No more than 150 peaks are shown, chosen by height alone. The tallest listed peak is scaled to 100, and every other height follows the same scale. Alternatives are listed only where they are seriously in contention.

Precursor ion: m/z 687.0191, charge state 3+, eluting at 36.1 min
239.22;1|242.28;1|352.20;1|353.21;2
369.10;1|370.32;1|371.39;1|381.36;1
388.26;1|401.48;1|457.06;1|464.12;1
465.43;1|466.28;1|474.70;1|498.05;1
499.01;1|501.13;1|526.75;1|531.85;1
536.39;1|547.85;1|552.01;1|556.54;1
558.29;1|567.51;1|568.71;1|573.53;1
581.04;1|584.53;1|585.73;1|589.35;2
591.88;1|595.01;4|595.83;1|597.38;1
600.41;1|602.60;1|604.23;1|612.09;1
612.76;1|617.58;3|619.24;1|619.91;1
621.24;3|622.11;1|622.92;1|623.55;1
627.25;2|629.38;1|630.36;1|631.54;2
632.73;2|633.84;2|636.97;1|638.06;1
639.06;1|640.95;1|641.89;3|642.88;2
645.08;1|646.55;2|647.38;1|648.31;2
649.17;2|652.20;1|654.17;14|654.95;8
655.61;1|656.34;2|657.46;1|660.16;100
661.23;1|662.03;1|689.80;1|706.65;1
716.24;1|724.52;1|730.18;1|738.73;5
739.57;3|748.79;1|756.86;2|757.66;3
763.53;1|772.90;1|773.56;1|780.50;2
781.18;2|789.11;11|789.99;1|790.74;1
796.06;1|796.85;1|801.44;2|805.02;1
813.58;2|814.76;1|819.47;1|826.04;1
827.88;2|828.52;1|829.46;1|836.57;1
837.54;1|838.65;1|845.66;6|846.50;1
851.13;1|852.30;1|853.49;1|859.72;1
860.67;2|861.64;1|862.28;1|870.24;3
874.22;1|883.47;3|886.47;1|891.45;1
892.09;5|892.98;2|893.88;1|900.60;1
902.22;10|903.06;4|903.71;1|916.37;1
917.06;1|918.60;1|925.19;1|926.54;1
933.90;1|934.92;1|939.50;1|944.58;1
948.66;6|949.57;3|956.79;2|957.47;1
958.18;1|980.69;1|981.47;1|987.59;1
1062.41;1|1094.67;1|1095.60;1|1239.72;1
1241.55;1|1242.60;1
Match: QQLLTERQNFHM[Oxidation]EQLK (95%)
Formula: C88H143N27O28S; Theoretical neutral mass: 2058.0317 Da; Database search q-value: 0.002; From protein: SWI/SNF complex subunit SMARCC1 (Smarcc1, P97496); Protein's organism: Mus musculus; Order not fixed by the main ion series: E6-K16
Fragment ions: 353.21: b3-NH3+; 738.73: y11++; 789.11: y12++; 845.66: y13++; 902.22: y14++

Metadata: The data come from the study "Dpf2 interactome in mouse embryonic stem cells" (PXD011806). Derived from Mus musculus. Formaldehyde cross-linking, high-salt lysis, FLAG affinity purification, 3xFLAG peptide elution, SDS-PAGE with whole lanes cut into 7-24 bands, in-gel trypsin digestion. The sample: strain: E14; material: embryonic stem cells; extract: formaldehyde cross-linked FLAG affinity purification eluate, all gel bands. Proteins were cut into peptides with trypsin. Fragmentation was carried out by CID, with LTQ Orbitrap Velos as the instrument. MS2 resolution: low (0.5 m/z tolerance).